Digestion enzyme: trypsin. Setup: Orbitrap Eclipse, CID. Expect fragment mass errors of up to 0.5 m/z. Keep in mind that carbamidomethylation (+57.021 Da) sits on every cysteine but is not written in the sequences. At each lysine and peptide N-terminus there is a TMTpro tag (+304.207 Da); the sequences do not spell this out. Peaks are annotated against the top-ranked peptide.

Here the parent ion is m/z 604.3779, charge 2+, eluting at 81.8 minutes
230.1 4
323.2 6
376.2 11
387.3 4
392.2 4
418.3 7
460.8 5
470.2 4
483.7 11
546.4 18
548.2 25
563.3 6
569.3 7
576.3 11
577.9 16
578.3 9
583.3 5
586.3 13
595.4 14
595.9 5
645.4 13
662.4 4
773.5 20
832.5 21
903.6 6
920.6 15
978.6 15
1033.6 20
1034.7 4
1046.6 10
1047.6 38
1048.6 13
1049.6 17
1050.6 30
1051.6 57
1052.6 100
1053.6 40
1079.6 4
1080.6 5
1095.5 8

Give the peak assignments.
563.3 y4 | 662.4 y5 | 832.5 y7 | 376.2 b1 | 546.4 b3 | 645.4 b4 | 773.5 b5 | 920.6 b6 | 1033.6 b7 | 418.3 y3-NH3 | 903.6 b6-NH3 | 595.4 precursor-H2O++ | 1034.7 b7 M+1

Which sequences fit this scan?
AGLVQFLR - high